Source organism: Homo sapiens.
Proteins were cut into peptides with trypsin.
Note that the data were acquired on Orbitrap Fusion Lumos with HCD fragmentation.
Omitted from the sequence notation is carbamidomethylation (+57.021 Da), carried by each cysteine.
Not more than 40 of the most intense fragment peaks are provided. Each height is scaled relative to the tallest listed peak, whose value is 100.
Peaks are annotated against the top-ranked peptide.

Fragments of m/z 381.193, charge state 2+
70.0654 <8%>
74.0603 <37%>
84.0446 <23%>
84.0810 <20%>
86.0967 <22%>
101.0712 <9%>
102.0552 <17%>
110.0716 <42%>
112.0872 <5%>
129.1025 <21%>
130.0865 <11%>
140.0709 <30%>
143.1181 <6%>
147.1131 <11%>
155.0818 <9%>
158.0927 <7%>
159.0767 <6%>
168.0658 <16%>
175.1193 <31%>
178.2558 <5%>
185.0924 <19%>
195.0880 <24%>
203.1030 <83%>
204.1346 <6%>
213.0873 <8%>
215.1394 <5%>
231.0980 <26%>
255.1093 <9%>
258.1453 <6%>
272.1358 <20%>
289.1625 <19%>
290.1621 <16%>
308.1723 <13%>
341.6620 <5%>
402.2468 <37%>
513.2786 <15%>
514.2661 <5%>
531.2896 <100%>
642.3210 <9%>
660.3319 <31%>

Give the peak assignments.
175.12 y1
402.25 y4
531.29 y5
660.33 y6
231.10 b2
158.09 y1-17
513.28 y5-18
514.27 y5-17
642.32 y6-18
213.09 b2-18
74.06 a1
203.10 a2
84.04 imm. E-18
102.06 imm. E
112.09 imm. R-17

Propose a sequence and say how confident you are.
1. TEEAVGR [0.98]

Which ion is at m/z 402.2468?
Ion: y4. m/z: 402.2468. Corresponds to the last 4 residues (AVGR), charge 1+.